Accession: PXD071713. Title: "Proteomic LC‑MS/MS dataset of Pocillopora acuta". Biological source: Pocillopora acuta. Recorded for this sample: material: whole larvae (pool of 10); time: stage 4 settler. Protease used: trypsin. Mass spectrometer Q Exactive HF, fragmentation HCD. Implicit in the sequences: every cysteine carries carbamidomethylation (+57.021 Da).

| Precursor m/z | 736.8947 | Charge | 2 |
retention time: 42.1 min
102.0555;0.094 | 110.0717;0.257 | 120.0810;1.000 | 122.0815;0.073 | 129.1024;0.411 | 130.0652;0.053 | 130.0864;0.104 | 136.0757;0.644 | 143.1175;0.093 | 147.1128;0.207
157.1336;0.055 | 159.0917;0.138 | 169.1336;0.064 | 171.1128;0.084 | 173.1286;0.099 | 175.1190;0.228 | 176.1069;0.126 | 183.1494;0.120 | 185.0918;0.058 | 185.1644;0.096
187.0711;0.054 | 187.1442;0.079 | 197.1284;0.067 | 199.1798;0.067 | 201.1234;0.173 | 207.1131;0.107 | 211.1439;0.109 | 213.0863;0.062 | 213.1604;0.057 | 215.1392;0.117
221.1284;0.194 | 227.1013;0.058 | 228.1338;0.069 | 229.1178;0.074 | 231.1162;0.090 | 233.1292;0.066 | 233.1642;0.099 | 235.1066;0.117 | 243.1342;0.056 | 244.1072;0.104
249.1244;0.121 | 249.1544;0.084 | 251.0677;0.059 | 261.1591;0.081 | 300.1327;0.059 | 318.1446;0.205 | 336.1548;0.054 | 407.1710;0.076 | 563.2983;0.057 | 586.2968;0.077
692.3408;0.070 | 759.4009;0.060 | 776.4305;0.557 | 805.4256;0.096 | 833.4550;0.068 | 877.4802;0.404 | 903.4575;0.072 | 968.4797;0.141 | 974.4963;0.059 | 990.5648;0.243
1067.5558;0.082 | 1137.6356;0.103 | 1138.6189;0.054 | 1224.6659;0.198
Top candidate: FTSFLTPEVIYR (confident, 99%)
PTMs: none; Share of listed intensity explained: 60%; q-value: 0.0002; Neutral mass: 1471.775 Da
Ions assigned:
102.0555;0.094 [immonium E] | 110.0717;0.257 [?] | 120.0810;1.000 [immonium F] | 122.0815;0.073 [?] | 129.1024;0.411 [?] | 130.0652;0.053 [?] | 130.0864;0.104 [?] | 136.0757;0.644 [immonium Y] | 143.1175;0.093 [?] | 147.1128;0.207 [?]
157.1336;0.055 [?] | 159.0917;0.138 [?] | 169.1336;0.064 [?] | 171.1128;0.084 [?] | 173.1286;0.099 [?] | 175.1190;0.228 [y1] | 176.1069;0.126 [?] | 183.1494;0.120 [?] | 185.0918;0.058 [?] | 185.1644;0.096 [internal-VI-CO]
187.0711;0.054 [?] | 187.1442;0.079 [internal-LT-CO] | 197.1284;0.067 [internal-LT-H2O] | 199.1798;0.067 [?] | 201.1234;0.173 [internal-EV-CO] | 207.1131;0.107 [internal-SF-CO] | 211.1439;0.109 [?] | 213.0863;0.062 [?] | 213.1604;0.057 [internal-VI] | 215.1392;0.117 [internal-LT]
221.1284;0.194 [a2] | 227.1013;0.058 [internal-PE] | 228.1338;0.069 [?] | 229.1178;0.074 [internal-EV] | 231.1162;0.090 [b2-H2O] | 233.1292;0.066 [?] | 233.1642;0.099 [internal-FL-CO] | 235.1066;0.117 [internal-SF] | 243.1342;0.056 [?] | 244.1072;0.104 [?]
249.1244;0.121 [b2] | 249.1544;0.084 [?] | 251.0677;0.059 [?] | 261.1591;0.081 [internal-FL] | 300.1327;0.059 [?] | 318.1446;0.205 [b3-H2O] | 336.1548;0.054 [b3] | 407.1710;0.076 [?] | 563.2983;0.057 [?] | 586.2968;0.077 [?]
692.3408;0.070 [?] | 759.4009;0.060 [y6-NH3] | 776.4305;0.557 [y6] | 805.4256;0.096 [?] | 833.4550;0.068 [?] | 877.4802;0.404 [y7] | 903.4575;0.072 [?] | 968.4797;0.141 [?] | 974.4963;0.059 [?] | 990.5648;0.243 [y8]
1067.5558;0.082 [?] | 1137.6356;0.103 [y9] | 1138.6189;0.054 [?] | 1224.6659;0.198 [y10]